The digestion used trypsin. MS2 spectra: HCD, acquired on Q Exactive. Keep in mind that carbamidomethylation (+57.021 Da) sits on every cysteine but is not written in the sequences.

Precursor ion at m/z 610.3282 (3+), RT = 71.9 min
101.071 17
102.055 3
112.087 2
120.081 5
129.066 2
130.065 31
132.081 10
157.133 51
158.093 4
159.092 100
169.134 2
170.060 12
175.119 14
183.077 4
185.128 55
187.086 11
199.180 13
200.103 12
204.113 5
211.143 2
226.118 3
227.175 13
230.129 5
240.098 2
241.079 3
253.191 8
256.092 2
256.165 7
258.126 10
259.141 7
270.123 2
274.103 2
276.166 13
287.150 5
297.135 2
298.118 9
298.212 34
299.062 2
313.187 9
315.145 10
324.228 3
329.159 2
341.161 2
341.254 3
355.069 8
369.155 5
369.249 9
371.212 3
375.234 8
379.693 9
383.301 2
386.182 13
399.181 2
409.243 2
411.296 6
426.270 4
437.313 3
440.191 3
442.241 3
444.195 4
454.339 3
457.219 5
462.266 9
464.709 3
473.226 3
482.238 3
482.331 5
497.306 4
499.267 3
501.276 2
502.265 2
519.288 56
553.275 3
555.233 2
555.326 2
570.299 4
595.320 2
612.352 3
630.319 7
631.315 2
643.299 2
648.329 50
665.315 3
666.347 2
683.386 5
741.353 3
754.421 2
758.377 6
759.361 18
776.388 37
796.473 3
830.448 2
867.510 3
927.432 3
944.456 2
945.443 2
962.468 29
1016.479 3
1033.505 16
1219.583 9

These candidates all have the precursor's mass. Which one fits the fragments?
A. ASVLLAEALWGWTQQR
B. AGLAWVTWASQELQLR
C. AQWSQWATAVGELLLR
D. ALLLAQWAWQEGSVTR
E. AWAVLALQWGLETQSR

Chosen: D (ALLLAQWAWQEGSVTR).

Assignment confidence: confident
Interpreted peaks:
y1: 175.119
y2: 276.166
y3: 375.234
y4: 462.266
y5: 519.288
y6: 648.329
y7: 776.388
y8: 962.468
y9: 1033.505
y10: 1219.583
b2: 185.128
b3: 298.212
b4: 411.296
b5: 482.331
b7: 796.473
b8: 867.510
y1-NH3: 158.093
y2-NH3: 259.141
y5-H2O: 501.276
y5-NH3: 502.265
y6-H2O: 630.319
y7-H2O: 758.377
y7-NH3: 759.361
y7-H2O 2+: 379.693
y8-H2O: 944.456
y8-NH3: 945.443
y8-NH3 2+: 473.226
y9-NH3: 1016.479
y11-H2O 2+: 665.315
a2: 157.133
a4: 383.301
a5: 454.339
int(LL-CO): 199.180
int(AQ): 200.103
int(LL): 227.175
int(EGS-H2O): 256.092
int(EGS): 274.103
int(QW-CO): 287.150
int(LAQ): 313.187
int(QW): 315.145
int(AQW): 386.182
int(LLAQ): 426.270
int(AQWA): 457.219
int(LAQW): 499.267
imm(Q): 101.071
imm(E): 102.055
imm(R-NH3): 112.087
imm(W): 159.092